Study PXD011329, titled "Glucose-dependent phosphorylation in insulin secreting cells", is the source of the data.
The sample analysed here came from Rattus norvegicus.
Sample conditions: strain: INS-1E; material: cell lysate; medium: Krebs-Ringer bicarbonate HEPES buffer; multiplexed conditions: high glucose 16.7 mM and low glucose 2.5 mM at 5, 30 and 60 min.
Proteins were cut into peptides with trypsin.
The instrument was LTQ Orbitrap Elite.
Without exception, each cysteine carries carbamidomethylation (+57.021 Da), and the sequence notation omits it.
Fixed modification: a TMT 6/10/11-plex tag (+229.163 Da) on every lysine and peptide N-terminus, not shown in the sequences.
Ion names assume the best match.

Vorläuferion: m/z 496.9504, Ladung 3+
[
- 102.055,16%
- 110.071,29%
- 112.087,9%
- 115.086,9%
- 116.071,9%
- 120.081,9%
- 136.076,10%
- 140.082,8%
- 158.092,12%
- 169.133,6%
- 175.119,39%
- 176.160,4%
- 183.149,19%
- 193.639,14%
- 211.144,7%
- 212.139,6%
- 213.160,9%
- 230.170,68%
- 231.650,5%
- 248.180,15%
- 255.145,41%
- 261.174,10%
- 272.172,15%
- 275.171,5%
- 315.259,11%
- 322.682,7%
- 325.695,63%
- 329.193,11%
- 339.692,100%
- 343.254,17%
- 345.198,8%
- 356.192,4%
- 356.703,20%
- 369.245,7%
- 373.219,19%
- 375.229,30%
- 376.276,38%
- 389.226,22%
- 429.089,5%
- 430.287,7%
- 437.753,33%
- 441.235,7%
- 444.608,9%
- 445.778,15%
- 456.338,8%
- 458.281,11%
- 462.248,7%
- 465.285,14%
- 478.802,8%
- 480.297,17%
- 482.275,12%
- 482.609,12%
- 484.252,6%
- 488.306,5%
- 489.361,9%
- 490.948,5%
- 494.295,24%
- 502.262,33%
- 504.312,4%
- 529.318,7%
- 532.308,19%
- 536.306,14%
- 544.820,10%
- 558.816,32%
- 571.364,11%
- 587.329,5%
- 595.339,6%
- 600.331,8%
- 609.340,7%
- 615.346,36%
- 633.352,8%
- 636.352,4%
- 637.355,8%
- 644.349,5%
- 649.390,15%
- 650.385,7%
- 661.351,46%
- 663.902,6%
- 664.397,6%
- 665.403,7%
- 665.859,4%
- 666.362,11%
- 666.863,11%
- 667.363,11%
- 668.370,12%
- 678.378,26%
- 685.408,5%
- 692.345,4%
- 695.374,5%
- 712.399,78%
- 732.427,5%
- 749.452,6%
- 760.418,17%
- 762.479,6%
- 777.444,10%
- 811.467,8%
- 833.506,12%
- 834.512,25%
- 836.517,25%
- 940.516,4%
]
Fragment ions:
175.12 y1 +R
272.17 y2 +P
373.22 y3 +T
502.26 y4 +E
615.35 y5 +L
712.40 y6 +P
356.70 y6^2
811.47 y7 +V
940.52 y8 +E
193.64 b1^2 +R
275.17 b2^2 +Y
678.38 b3 +E
339.69 b3^2
777.44 b4 +V
389.23 b4^2
437.75 b5^2 +P
494.30 b6^2 +L
558.82 b7^2 +E
609.34 b8^2 +T
158.09 y1-NH3
255.15 y2-NH3
356.19 y3-NH3
484.25 y4-H2O
695.37 y6-NH3
462.25 y8-NH3^2
532.31 b2-NH3
661.35 b3-NH3
760.42 b4-NH3
600.33 b8-H2O^2
650.39 a3
749.45 a4
490.95 p-H2O^3
183.15 int PL-CO
211.14 int PL
441.24 int PLET
102.06 immonium E
112.09 immonium R-NH3
136.08 immonium Y
230.17 tag ion
Call: RYEVPLETPR (confidence 99%)
Mods: only the fixed ones; Formula: C64[13C]4H110N17[15N]O19; Calculated monoisotopic mass: 1487.8299 Da; Precursor mass error: -0.4 ppm; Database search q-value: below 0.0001; Organism: Rattus norvegicus